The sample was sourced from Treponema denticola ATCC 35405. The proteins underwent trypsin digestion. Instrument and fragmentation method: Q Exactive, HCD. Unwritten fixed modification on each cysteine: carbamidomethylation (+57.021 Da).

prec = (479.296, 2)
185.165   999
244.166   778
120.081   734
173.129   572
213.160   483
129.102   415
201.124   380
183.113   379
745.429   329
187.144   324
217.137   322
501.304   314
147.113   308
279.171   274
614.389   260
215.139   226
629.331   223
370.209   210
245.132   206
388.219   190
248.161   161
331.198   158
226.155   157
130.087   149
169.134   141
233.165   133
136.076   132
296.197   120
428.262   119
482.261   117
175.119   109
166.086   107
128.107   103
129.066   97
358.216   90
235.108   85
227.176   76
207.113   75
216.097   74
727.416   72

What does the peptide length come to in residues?
9 amino acid residues.

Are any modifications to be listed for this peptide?
No, none.

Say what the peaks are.
y1	147.11
y2	244.17
y3	331.20
y4	388.22
y5	501.30
y6	614.39
y7	745.43
b2	213.16
y1-H2O	129.10
y1-NH3	130.09
y2-H2O	226.16
y4-H2O	370.21
y7-H2O	727.42
a2	185.17
int(LM-CO)	217.14
int(LL)	227.18
int(LM)	245.13
int(LML)	358.22

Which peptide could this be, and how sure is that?
VLMLLGSPK - 99%

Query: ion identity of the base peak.
The m/z 185.165 peak is a2, meaning the first 2 residues (VL), charge 1+, minus CO.

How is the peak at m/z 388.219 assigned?
Assignment for m/z 388.219: y4, i.e. the last 4 residues (GSPK), charge 1+.

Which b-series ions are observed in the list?
b2.

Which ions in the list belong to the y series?
y1, y2, y3, y4, y5, y6 and y7.